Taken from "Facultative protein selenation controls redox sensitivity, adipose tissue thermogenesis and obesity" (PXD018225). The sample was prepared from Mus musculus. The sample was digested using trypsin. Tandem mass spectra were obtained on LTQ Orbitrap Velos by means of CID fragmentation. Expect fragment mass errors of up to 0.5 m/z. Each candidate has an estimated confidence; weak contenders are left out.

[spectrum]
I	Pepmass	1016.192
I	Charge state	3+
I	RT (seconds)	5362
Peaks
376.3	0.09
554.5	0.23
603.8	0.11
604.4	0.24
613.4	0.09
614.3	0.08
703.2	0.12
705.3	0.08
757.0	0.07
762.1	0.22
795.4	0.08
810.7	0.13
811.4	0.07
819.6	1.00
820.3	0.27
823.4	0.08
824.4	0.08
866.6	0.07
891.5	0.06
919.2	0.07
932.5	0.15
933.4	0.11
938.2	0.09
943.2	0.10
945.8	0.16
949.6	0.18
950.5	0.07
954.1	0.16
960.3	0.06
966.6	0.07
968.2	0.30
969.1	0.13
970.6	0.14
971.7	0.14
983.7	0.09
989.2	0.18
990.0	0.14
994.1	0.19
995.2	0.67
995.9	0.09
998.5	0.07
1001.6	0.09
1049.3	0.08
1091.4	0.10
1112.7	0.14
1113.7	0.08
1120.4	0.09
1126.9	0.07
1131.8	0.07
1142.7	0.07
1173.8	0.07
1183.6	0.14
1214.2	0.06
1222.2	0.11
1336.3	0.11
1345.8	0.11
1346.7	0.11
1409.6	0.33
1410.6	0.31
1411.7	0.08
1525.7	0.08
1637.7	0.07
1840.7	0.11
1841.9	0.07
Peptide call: [+229.1629]-VVNAPIFHVNSDDPEAVM[+15.9949]YVC[+125.0477]K[+229.1629]
ID confidence: 0.99
PTMs: a TMT 6/10/11-plex tag on the N-terminus, oxidation on M18, N-ethylmaleimide on C21 and a TMT 6/10/11-plex tag on K22; Molecular formula: C131[13C]8H214N30[15N]2O40S2; Matched intensity: 52%; Cleavages seen: 12 of 21; Measured neutral mass: 3045.554 Da
Matched peaks:
376.3 → y1+
554.5 → b8++
603.8 → b9++
604.4 → y2+
613.4 → b4+
705.3 → y9++
762.1 → b12++
810.7 → b13-H2O++
819.6 → b13++
820.3 → y11++
823.4 → b6+
866.6 → y4+
932.5 → b15++
968.2 → b16++
970.6 → b7+ or y14++
1091.4 → b18++
1112.7 → y6+ or y16++
1183.6 → y7+
1222.2 → b20++
1336.3 → b21++
1409.6 → y9+
1410.6 → y9+ isotope
1637.7 → b13+
1840.7 → y13+
1841.9 → y13+ isotope